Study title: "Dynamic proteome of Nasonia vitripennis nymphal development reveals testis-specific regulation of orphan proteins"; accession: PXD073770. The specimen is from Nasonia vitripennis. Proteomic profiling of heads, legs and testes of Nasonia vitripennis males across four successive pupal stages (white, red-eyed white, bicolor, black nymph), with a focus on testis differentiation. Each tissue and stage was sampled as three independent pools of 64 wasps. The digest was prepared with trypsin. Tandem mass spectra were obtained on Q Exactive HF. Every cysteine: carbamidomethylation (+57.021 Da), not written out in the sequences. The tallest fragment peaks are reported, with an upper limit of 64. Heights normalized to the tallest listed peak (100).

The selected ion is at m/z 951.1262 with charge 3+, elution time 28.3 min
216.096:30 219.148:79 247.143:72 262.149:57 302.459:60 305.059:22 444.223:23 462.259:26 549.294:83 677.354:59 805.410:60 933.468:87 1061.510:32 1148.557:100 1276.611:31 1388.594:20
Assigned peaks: {"y2": 262.149, "y4": 462.259, "y5": 549.294, "y6": 677.354, "y7": 805.410, "y8": 933.468, "y10": 1148.557, "y11": 1276.611, "b2": 247.143, "b4-H2O": 444.223, "a2": 219.148, "int SQ": 216.096}
Call: FVSQPSSTTQQQQQQSQQQQSSIRS [90%]
Modifications: none
Elemental formula: C115H187N39O46
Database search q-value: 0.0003
Source protein: Ubiquitin-like domain-containing protein (A0A7M7T9E3)
Position in protein: 506-530
Organism: Nasonia vitripennis
Neutral mass: 2850.357 Da